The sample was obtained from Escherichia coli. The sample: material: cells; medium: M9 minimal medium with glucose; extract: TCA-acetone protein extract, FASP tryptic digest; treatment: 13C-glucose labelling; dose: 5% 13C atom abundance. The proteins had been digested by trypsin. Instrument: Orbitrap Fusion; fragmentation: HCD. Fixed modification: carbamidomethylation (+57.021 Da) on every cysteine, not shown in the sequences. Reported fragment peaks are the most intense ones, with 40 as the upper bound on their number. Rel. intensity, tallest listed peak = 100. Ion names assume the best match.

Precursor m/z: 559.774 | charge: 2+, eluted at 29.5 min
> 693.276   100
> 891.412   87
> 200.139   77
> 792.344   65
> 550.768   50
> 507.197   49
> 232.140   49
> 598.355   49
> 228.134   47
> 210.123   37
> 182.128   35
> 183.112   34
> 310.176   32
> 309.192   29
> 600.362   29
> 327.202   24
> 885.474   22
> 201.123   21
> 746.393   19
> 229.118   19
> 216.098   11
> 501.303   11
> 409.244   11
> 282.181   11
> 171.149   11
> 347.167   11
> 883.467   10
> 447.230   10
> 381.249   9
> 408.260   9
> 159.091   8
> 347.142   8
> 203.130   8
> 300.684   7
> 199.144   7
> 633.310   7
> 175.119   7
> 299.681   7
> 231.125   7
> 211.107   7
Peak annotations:
175.12	y1
232.14	y2
347.17	y3
507.20	y4
693.28	y5
347.14	y5²⁺
792.34	y6
891.41	y7
228.13	b2
327.20	b3
210.12	b2-H2O
211.11	b2-NH3
309.19	b3-H2O
310.18	b3-NH3
408.26	b4-H2O
409.24	b4-NH3
200.14	a2
550.77	precursor-H2O²⁺
171.15	internal-VV-CO
199.14	internal-VV
159.09	imm. W
ID: QVVVWCDGR, confident
PTMs: only the fixed ones
Formula: C48H75N15O14S
Theoretical neutral mass: 1117.5339 Da
Matched intensity: 69%
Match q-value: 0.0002
Protein match: T-protein (tyrA, P07023)
Protein's organism: Escherichia coli
Stretches of unproven order: Q1-V2